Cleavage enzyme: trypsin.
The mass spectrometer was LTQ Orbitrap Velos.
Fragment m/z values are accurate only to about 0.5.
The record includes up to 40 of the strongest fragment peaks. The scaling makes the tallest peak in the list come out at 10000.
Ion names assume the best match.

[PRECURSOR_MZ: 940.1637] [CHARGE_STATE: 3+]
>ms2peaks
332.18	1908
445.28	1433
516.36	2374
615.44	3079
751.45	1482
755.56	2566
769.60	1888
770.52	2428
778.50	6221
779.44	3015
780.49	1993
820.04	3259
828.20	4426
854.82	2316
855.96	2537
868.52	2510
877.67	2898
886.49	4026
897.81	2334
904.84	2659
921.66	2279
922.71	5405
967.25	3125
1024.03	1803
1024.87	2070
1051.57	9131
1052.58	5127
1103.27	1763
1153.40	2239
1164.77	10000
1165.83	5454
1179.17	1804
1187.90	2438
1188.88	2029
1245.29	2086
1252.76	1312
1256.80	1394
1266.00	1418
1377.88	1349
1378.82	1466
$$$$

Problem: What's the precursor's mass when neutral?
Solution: Neutral mass = 3 × (m/z − 1.00728) = 2817.469 Da.

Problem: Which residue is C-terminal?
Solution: Lysine, symbol K.

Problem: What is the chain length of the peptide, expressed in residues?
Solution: Length: 26 residues.

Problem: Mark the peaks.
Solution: 332.18: y3, 445.28: y4, 516.36: y5, 615.44: y6, 778.50: y7, 877.67: y8, 1051.57: y9, 1164.77: y10, 1377.88: y12, 967.25: y17²⁺, 1024.03: y18²⁺, 886.49: b9, 1256.80: b12, 828.20: b16²⁺, 1187.90: b22²⁺, 868.52: b9-H2O, 769.60: b15-H2O²⁺, 779.44: y7 iso1, 1052.58: y9 iso1, 1165.83: y10 iso1

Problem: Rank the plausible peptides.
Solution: TAVATDTILNQQGQNVIC[Propionamide]VYVAIGQK
Match confidence: good, 90%

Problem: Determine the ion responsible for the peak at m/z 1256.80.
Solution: Identity of m/z 1256.80: b12 - the first 12 residues (TAVATDTILNQQ), charge 1+.

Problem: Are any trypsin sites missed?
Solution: No missed cleavages.

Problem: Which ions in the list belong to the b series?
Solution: b9, b12, b16 and b22.

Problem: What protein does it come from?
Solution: ATP synthase subunit alpha, chloroplastic (atpA, A4GYP3, Populus trichocarpa), residues 177 to 202; the same sequence is also encoded elsewhere (other genes: 3).